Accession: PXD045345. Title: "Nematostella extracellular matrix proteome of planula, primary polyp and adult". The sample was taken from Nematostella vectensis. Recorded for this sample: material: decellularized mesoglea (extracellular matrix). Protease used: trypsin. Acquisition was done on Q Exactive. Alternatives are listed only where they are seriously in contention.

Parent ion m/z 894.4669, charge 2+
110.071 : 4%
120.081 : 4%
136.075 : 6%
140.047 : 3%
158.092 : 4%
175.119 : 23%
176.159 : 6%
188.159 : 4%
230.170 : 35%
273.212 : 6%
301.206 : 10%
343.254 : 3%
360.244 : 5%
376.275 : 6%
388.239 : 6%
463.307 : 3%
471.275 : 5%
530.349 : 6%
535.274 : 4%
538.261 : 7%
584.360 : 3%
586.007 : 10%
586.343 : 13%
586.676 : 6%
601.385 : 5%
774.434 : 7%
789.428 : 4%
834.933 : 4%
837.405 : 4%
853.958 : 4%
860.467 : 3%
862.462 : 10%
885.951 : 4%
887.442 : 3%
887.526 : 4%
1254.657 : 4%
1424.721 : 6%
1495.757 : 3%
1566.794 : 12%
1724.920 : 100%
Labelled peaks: 175.119 -> y1 +R, 538.261 -> y4 +YAE, 837.405 -> y7 +IGE, 301.206 -> b1 +(+229.16)-A, 388.239 -> b2 +S, 535.274 -> b3 +M(+15.99), 158.092 -> y1-NH3, 471.275 -> b3-CH4SO, 584.360 -> b4-CH4SO, 774.434 -> b5-CH4SO, 273.212 -> a1, 360.244 -> a2, 862.462 -> precursor-CH4SO++, 885.951 -> precursor-NH3++, 136.075 -> imm(Y), 230.170 -> cleaved tag
Proposed sequence: (+229.16)-ASM(+15.99)IW(+3.99)IIGEYAER [0.85] or something else [0.15]
Modified residues: a TMT 6/10/11-plex tag on the N-terminus, oxidation on M3 and oxidation to kynurenine on W5
Formula: C77[13C]4H127N18[15N]O24S
Precursor error: +3.7 ppm
Explained intensity: 38%
Backbone bonds with an ion: 6 of 12
Source protein: AP complex subunit beta (NEMVEDRAFT_v1g190491, A7SJK8)
Protein positions: 447-459